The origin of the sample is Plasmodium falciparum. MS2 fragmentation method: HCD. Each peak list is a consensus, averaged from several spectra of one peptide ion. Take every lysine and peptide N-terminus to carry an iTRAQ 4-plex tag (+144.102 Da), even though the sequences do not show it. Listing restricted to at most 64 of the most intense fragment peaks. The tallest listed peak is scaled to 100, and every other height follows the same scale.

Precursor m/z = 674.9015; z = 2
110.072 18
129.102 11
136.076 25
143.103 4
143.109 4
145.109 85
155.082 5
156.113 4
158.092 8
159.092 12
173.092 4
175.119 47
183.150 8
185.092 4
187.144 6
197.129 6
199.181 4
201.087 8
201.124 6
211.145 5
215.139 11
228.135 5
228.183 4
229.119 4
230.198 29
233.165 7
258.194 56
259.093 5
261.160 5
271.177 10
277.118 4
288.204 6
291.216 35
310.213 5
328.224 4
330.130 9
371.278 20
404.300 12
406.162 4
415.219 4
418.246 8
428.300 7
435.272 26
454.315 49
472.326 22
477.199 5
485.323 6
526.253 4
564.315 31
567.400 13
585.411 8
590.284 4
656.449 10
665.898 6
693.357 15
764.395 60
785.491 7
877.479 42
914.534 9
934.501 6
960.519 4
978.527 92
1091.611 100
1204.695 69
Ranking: {"IITIAEEFIR": "secure, 99%"}
Elemental formula: C60[13C]3H105N14[15N]O17
Calculated mass: 1347.7884 Da
Explained intensity: 76%
Bonds covered: 9 of 9
Stretches of unproven order: none
Interpreted peaks:
145.109 cleaved tag
158.092 y1-NH3
173.092 internal AE-CO
175.119 y1
187.144 internal IT-CO
197.129 internal IT-H2O
201.087 internal AE
215.139 internal IT
230.198 a1
233.165 internal FI-CO
258.194 b1
259.093 internal EE
261.160 internal FI
271.177 y2-NH3
277.118 internal EF
288.204 y2
310.213 internal ITI-H2O
328.224 internal ITI
330.130 internal AEE
371.278 b2
406.162 internal EEF
415.219 internal TIAE
418.246 y3-NH3
435.272 y3
454.315 b3-H2O
472.326 b3
477.199 internal AEEF
564.315 y4
567.400 b4-H2O
585.411 b4
656.449 b5
665.898 prec-H2O^2
693.357 y5
764.395 y6
785.491 b6
877.479 y7
914.534 b7
960.519 y8-H2O
978.527 y8
1091.611 y9